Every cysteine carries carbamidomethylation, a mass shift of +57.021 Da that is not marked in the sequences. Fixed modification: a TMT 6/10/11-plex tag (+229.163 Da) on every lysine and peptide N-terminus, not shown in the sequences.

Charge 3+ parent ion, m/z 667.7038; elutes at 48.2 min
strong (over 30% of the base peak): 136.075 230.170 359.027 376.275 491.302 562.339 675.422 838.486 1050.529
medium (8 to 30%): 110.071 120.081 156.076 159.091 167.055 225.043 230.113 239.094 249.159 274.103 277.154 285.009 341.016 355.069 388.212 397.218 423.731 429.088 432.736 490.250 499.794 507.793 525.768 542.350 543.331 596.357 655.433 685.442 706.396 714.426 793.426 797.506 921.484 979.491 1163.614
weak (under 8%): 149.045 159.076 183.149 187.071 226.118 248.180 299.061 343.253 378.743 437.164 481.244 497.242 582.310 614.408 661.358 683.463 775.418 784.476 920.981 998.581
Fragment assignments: y1 +K = 376.275; y2 +D = 491.302; y3 +A = 562.339; y4 +L = 675.422; y5 +Y = 838.486; b1 +L = 343.253; b3 +AE = 543.331; b4 +Y = 706.396; b5 +S = 793.426; b7 +AD = 979.491; b8 +A = 1050.529; b9 +I = 1163.614; b5-H2O = 775.418; internal SA = 159.076; internal AD = 187.071; internal IY-CO = 249.159; internal SAD = 274.103; internal IY = 277.154; internal YSAD = 437.164; imm Y = 136.075; whole tag = 230.170
Peptide call: LAEYSADAIYLADK (99%)
Modified residues: only the fixed ones
Calculated mass: 2000.0872 Da
Backbone bonds with an ion: 11 of 13
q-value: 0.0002

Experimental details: The sample originates from Oceanidesulfovibrio marinus. The sample: run type: fraction series; strain: CS1; material: cells. Digestion protease: trypsin. Fragmentation: HCD; instrument: Q Exactive Plus.